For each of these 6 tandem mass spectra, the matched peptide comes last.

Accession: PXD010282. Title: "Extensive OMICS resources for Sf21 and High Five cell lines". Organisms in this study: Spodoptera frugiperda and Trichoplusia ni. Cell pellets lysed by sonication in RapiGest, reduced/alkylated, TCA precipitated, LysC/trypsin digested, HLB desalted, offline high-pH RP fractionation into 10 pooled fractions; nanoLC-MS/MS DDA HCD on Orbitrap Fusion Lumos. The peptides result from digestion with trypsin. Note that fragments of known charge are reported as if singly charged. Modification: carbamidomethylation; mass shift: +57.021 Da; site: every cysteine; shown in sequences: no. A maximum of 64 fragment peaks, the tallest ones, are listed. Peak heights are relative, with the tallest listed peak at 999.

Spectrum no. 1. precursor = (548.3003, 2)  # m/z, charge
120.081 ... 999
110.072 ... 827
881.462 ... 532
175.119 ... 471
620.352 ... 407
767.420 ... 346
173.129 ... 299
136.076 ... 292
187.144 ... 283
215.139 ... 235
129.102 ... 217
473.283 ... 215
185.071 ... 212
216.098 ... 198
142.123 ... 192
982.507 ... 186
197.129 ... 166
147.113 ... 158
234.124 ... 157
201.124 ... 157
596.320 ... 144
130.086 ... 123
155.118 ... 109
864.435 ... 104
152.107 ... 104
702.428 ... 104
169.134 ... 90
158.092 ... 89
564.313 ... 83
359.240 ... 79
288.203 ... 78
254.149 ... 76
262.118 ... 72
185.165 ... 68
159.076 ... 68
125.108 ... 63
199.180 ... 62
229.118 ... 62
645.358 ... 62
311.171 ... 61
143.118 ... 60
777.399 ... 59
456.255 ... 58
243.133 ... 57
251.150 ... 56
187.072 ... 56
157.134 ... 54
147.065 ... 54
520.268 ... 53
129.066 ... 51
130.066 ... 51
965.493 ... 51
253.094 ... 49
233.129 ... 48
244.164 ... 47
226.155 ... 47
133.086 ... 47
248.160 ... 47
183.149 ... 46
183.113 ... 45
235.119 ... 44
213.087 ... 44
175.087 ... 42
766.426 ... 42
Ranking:
  LTNFFNALR: 99%
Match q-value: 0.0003 | Measured neutral mass: 1094.586 Da
Assignments: 175.12 y1 +R; 288.20 y2 +L; 359.24 y3 +A; 473.28 y4 +N; 620.35 y5 +F; 767.42 y6 +F; 881.46 y7 +N; 982.51 y8 +T; 215.14 b2 +LT; 158.09 y1-NH3; 456.26 y4-NH3; 864.44 y7-NH3; 965.49 y8-NH3; 197.13 b2-H2O; 311.17 b3-H2O; 187.14 a2; 216.10 internal-TN; 234.12 internal-NF-CO; 262.12 internal-NF; 120.08 immonium F

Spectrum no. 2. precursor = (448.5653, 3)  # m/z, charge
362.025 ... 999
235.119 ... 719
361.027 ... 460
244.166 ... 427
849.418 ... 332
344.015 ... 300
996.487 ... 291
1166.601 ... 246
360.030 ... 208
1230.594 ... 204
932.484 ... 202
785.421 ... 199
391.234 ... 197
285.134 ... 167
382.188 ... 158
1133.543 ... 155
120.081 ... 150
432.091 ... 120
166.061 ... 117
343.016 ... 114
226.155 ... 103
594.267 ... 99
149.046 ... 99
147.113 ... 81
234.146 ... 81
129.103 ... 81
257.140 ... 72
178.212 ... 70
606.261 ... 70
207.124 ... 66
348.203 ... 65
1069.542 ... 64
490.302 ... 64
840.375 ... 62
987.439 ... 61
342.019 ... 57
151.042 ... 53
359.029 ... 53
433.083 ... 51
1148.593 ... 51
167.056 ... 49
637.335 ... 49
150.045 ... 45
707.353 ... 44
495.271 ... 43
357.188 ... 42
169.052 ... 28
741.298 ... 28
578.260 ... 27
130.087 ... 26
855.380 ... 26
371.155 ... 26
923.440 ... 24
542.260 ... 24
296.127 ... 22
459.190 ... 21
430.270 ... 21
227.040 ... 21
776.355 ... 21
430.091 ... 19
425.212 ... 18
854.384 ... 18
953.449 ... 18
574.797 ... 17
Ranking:
  IPHFPDM(ox)VFPK: 99%
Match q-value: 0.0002 | Measured neutral mass: 1342.674 Da
Assignments: 147.11 y1 +K; 244.17 y2 +P; 391.23 y3 +F; 490.30 y4 +V; 637.34 y5 +M(ox); 849.42 y7 +PD; 425.21 y7(2+); 996.49 y8 +F; 1133.54 y9 +H; 1230.59 y10 +P; 348.20 b3 +IPH; 495.27 b4 +F; 707.35 b6 +PD; 854.38 b7 +M(ox); 953.45 b8 +V; 129.10 y1-H2O; 130.09 y1-NH3; 226.16 y2-H2O; 785.42 y7-CH4SO; 932.48 y8-CH4SO; 1069.54 y9-CH4SO; 1166.60 y10-CH4SO; 382.19 internal-PHF; 459.19 internal-PDM(ox)V; 594.27 internal-PHFPD; 606.26 internal-PDM(ox)VF; 741.30 internal-PHFPDM(ox); 120.08 immonium F

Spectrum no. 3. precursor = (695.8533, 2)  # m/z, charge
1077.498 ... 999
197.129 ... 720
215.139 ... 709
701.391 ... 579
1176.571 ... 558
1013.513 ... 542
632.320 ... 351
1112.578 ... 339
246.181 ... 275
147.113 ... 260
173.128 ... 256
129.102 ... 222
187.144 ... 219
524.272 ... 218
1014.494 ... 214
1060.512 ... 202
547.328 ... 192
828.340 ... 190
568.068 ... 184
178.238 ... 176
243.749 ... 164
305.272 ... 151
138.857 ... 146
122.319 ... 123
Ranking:
  ITVDNM(ox)NQNVVK: 90%
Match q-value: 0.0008 | Measured neutral mass: 1389.692 Da
Assignments: 147.11 y1 +K; 246.18 y2 +V; 701.39 y6; 1077.50 y9 +DNM(ox); 1176.57 y10 +V; 215.14 b2 +IT; 129.10 y1-H2O; 197.13 b2-H2O; 187.14 a2

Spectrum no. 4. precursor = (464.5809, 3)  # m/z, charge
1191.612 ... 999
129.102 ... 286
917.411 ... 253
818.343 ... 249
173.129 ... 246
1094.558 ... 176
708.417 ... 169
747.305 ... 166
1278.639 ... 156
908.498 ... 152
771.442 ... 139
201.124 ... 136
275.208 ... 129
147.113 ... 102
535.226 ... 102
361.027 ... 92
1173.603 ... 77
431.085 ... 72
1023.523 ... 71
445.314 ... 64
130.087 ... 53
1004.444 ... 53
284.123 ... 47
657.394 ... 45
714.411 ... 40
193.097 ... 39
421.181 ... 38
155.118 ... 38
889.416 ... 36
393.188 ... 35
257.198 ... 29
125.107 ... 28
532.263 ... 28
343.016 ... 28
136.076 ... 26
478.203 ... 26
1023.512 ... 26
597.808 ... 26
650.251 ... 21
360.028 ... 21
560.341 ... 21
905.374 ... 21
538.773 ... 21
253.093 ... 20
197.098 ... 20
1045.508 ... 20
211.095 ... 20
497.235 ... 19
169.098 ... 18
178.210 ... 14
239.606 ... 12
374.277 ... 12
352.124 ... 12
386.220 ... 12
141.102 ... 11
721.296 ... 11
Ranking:
  LSPADHGGPDAVKK: 99%
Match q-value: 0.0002 | Measured neutral mass: 1390.721 Da
Assignments: 147.11 y1 +K; 275.21 y2 +K; 374.28 y3 +V; 445.31 y4 +A; 560.34 y5 +D; 657.39 y6 +P; 714.41 y7 +G; 771.44 y8 +G; 386.22 y8(2+); 908.50 y9 +H; 1023.52 y10 +D; 1094.56 y11 +A; 1191.61 y12 +P; 1278.64 y13 +S; 201.12 b2 +LS; 129.10 y1-H2O; 130.09 y1-NH3; 257.20 y2-H2O; 538.77 y11-H2O(2+); 1173.60 y12-H2O; 173.13 a2; 141.10 internal-PA-CO; 169.10 internal-PA; 253.09 internal-DH; 284.12 internal-PAD; 421.18 internal-PADH; 478.20 internal-PADHG; 535.23 internal-PADHGG

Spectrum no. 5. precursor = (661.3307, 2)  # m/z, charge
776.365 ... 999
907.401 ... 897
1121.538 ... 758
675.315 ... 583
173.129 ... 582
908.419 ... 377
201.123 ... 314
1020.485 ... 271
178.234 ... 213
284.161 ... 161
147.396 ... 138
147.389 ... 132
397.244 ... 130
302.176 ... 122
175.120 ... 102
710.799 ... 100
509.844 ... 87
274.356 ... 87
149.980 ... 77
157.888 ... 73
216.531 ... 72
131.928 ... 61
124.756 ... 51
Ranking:
  TVTLMTGSNQNR: 99%
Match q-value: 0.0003 | Measured neutral mass: 1320.647 Da
Assignments: 175.12 y1 +R; 675.32 y6; 776.37 y7 +T; 907.40 y8 +M; 1020.49 y9 +L; 1121.54 y10 +T; 201.12 b2 +TV; 302.18 b3 +T; 284.16 b3-H2O; 397.24 b4-H2O; 173.13 a2

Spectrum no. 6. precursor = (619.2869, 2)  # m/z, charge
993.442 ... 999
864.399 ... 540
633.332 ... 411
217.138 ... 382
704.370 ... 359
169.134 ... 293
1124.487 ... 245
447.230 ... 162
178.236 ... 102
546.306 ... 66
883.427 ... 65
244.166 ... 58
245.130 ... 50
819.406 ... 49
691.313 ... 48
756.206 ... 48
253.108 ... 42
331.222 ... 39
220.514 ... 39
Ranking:
  IMECASVSNAR: 99%
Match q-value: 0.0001 | Measured neutral mass: 1236.559 Da
Assignments: 447.23 y4; 546.31 y5 +V; 633.33 y6 +S; 704.37 y7 +A; 864.40 y8 +C; 993.44 y9 +E; 1124.49 y10 +M; 245.13 b2 +IM; 217.14 a2